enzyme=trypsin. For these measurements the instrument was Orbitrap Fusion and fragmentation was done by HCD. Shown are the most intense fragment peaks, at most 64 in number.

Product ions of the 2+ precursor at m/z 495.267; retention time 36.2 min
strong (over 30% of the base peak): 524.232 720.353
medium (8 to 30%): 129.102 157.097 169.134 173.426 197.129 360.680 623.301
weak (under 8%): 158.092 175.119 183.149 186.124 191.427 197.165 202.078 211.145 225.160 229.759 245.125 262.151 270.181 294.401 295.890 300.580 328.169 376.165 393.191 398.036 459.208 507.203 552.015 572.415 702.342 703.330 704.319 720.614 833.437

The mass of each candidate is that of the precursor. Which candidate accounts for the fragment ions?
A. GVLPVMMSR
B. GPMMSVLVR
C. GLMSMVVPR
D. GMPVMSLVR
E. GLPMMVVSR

A.

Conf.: almost certain, 99%
Peak labels: y1 at 175.119 | y2 at 262.151 | y3 at 393.191 | y4 at 524.232 | y5 at 623.301 | y6 at 720.353 | y6++ at 360.680 | y7 at 833.437 | b2 at 157.097 | b3 at 270.181 | y1-NH3 at 158.092 | y2-NH3 at 245.125 | y3-NH3 at 376.165 | y4-NH3 at 507.203 | y6-H2O at 702.342 | y6-NH3 at 703.330 | a2 at 129.102 | PV-CO internal at 169.134 | LP-CO internal at 183.149 | PV internal at 197.129 | LP internal at 211.145 | PVM internal at 328.169 | PVMM internal at 459.208